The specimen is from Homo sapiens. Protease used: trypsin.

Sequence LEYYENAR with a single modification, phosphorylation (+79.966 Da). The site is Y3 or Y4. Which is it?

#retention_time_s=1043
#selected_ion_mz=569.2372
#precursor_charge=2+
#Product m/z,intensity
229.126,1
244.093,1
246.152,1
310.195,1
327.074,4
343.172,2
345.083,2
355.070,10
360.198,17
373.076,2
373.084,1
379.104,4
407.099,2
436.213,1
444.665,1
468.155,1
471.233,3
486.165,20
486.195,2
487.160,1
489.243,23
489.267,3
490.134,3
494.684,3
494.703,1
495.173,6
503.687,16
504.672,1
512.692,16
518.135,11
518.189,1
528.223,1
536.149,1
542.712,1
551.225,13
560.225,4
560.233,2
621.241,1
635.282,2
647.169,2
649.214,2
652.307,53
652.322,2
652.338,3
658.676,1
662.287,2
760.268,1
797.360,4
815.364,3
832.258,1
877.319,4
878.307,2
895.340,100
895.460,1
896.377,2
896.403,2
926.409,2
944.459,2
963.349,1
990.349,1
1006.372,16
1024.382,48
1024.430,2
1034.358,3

Fits Y3, not Y4: b3+ at 486.165 and y5+ at 652.307. LEY(ph)YENAR, modified at Y3.

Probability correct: 0.99
Peaks accounted for: y2-NH3+ at 229.126, int. EN at 244.093, y2+ at 246.152, y3-NH3+ at 343.172, y3+ at 360.198, int. Y(ph)Y-CO at 379.104, int. Y(ph)Y at 407.099, b3-H2O+ at 468.155, y4-H2O+ at 471.233, b3+ at 486.165, y4+ at 489.243, y7-H2O++ at 503.687, y7++ at 512.692, p-H2O++ at 560.225, y5-NH3+ at 635.282, y5+ at 652.307, b5-H2O+ at 760.268, y6-H2O+ at 877.319, y6-NH3+ at 878.307, y6+ at 895.340, b7+ at 963.349, y7-H2O+ at 1006.372, y7+ at 1024.382